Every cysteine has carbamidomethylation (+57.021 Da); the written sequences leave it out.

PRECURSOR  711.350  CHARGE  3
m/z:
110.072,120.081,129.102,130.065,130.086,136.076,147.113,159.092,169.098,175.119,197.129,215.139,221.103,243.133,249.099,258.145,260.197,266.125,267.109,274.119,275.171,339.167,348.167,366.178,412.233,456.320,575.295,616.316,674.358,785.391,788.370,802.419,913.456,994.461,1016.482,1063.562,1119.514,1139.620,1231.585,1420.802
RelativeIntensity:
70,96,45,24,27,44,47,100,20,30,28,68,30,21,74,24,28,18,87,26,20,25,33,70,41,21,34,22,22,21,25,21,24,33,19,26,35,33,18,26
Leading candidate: EHVFFAGIDWQQVYHQK, probability 0.99
Theoretical neutral mass: 2131.0276 Da
Intensity explained: 66%
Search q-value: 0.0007
Stretches of unproven order: E1-H2, F4-G7, W10-Q11
Peak labels: y1 (147.113); y2 (275.171); y3 (412.233); y4 (575.295); y5 (674.358); y6 (802.419); y9 (1231.585); b2 (267.109); b3 (366.178); b7 (788.370); b9 (1016.482); y1-18 (129.102); y1-17 (130.086); y2-17 (258.145); y6-17 (785.391); y7-17 (913.456); b2-18 (249.099); b3-18 (348.167); HQ internal (266.125); H immonium (110.072); F immonium (120.081); Y immonium (136.076); W immonium (159.092)

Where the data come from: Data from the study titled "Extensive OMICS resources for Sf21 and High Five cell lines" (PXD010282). Organisms in this study: Spodoptera frugiperda and Trichoplusia ni. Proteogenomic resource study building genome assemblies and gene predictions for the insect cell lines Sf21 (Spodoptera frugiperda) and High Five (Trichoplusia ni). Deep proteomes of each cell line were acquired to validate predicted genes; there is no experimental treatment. The protease here was trypsin. Note that fragments of known charge are reported as if singly charged.